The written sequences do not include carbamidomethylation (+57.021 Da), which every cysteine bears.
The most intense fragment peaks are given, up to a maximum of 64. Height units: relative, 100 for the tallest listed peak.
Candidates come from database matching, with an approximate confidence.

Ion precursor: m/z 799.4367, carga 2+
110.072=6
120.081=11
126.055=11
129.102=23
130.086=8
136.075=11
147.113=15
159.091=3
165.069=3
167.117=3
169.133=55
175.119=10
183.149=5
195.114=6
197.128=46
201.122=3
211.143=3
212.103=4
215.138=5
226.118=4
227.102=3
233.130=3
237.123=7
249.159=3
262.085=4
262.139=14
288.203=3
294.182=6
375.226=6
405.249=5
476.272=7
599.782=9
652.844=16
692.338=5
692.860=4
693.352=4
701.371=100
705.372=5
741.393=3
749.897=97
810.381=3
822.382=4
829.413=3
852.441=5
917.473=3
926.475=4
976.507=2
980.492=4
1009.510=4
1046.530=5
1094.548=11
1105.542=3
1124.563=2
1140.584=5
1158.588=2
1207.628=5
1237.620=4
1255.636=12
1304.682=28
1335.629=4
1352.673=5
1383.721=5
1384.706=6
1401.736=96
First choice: VPPPINQFTQTLDK - 99%
PTMs: none
Monoisotopic mass: 1596.8512 Da
Intensity explained: 78%
Protein match: 60S ribosomal protein L7a (A0A7M6UVP5)
Precursor neutral mass: 1596.859 Da
Order taken from the database: N6-Q7, T9-Q10
Ion assignments:
701.371: y12++
749.897: y13++
1401.736: y12+
169.133: a2+
197.128: b2+
1304.682: y11+
129.102: y1-H2O+
652.844: y11++
147.113: y1+
262.139: y2+
120.081: Imm-F
1094.548: y9+
130.086: y1-NH3+
476.272: y4+
1384.706: y12-NH3+
195.114: int(PP)
375.226: y3+
294.182: b3+
183.149: int(PI-CO)
852.441: y7+
1207.628: y10+
1383.721: y12-H2O+
405.249: int(PPPI)
705.372: y6+
215.138: int(TL)
692.860: y12-NH3++
211.143: int(PI)
167.117: int(PP-CO)

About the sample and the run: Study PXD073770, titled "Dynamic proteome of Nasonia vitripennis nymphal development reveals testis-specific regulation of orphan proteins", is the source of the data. The sample was taken from Nasonia vitripennis. The protein sample was treated with trypsin for digestion. Tandem mass spectra were obtained on Q Exactive HF.